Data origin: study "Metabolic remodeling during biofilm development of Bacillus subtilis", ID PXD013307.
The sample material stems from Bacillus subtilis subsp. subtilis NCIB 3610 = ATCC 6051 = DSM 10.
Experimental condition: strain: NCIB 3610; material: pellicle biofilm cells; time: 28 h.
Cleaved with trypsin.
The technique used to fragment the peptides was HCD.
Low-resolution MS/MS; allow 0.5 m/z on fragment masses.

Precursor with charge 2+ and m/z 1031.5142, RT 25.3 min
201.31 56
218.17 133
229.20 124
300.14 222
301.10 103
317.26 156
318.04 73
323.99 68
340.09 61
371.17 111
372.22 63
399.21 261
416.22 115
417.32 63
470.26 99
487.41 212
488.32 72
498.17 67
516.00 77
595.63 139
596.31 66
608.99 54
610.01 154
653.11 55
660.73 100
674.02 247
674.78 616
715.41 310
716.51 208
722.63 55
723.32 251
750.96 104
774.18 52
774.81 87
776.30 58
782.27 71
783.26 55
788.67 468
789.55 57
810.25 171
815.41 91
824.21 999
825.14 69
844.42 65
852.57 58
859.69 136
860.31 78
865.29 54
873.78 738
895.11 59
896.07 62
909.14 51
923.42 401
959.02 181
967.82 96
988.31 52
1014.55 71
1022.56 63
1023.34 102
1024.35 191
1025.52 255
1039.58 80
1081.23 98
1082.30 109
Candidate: MVERHEIEGHEPMAVVAK
Confidence: near certain, 99%
Chemical formula: C88H144N26O27S2
Explained intensity: 56%
Taxon: Bacillus subtilis
Neutral mass: 2061.014 Da
Peak annotations:
201.31 56 ?
218.17 133 y2
229.20 124 ?
300.14 222 y3-NH3
301.10 103 ?
317.26 156 y3
318.04 73 ?
323.99 68 ?
340.09 61 ?
371.17 111 ?
372.22 63 ?
399.21 261 y4-NH3
416.22 115 y4
417.32 63 ?
470.26 99 y5-NH3
487.41 212 y5
488.32 72 ?
498.17 67 b4-H2O
516.00 77 ?
595.63 139 ?
596.31 66 ?
608.99 54 ?
610.01 154 b10++
653.11 55 ?
660.73 100 ?
674.02 247 ?
674.78 616 b11++
715.41 310 y7
716.51 208 ?
722.63 55 ?
723.32 251 ?
750.96 104 ?
774.18 52 ?
774.81 87 ?
776.30 58 ?
782.27 71 b6
783.26 55 ?
788.67 468 b13++
789.55 57 ?
810.25 171 ?
815.41 91 ?
824.21 999 b14++
825.14 69 ?
844.42 65 y8
852.57 58 ?
859.69 136 ?
860.31 78 ?
865.29 54 ?
873.78 738 b15++
895.11 59 ?
896.07 62 ?
909.14 51 ?
923.42 401 b16++
959.02 181 ?
967.82 96 ?
988.31 52 ?
1014.55 71 ?
1022.56 63 p-H2O++
1023.34 102 p-NH3++
1024.35 191 b8
1025.52 255 ?
1039.58 80 ?
1081.23 98 ?
1082.30 109 ?